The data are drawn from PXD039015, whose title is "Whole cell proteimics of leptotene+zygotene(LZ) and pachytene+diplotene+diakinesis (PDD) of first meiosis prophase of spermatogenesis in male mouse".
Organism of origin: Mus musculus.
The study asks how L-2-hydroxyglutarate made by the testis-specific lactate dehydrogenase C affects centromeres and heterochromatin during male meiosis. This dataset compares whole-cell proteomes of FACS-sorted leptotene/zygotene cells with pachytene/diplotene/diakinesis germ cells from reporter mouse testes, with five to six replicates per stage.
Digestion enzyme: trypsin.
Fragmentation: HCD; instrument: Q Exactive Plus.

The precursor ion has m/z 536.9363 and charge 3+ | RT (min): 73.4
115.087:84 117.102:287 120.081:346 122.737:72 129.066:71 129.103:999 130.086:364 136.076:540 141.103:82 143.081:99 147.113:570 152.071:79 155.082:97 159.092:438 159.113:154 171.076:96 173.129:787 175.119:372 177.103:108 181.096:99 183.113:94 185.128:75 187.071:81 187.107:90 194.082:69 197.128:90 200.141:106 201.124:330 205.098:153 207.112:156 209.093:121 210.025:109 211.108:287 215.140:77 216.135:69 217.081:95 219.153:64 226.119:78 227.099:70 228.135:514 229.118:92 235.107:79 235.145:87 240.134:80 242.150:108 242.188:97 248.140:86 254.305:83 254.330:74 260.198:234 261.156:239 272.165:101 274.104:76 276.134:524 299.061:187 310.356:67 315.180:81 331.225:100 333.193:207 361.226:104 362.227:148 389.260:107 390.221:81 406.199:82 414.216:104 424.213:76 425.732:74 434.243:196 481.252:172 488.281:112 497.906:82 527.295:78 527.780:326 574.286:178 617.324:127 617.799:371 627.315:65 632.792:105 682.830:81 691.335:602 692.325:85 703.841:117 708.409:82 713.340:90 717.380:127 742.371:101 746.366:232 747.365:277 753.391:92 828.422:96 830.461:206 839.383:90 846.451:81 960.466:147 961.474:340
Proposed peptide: VQFSGESKEEALER
Match confidence: secure
PTMs: none | Formula: C68H109N19O26 | Calculated monoisotopic mass: 1607.7791 Da | Mass error: +4.9 ppm | Explained intensity: 21% | Bond coverage: 8 of 13 | Protein: Meiotic recombination protein REC114 (Rec114, Q9CWH4) | Residues: 118-131 | Taxon: Mus musculus | Neutral mass: 1607.787 Da | Order taken from the database: V1-Q2, G5-E6, S7-K8, A11-E13
Assigned peaks:
120.081: Imm-F
175.119: y_1
200.141: a_2
211.108: b_2-NH3
228.135: b_2
274.104: internal-SGE
481.252: y_8^2
488.281: y_4
574.286: y_10^2
617.324: y_5
617.799: y_11^2
691.335: y_12^2
746.366: y_6